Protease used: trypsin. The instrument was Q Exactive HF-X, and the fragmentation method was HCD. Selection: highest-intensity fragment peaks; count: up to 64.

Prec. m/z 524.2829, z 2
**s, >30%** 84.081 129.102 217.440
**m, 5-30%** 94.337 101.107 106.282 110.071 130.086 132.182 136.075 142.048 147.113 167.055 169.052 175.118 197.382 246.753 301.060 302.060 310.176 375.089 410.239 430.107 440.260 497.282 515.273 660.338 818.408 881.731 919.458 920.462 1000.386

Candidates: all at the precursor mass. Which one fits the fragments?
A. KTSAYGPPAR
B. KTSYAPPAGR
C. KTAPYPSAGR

A
b and y ions that find a matching peak: 6 for A, 4 for B and 3 for C.

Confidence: 99%
Interpreted peaks: 175.118: y1, 440.260: y4, 497.282: y5, 660.338: y6, 818.408: y8, 919.458: y9, 101.107: a1, 515.273: p-H2O^2, 84.081: imm. K-NH3, 136.075: imm. Y, 920.462: y9 isotope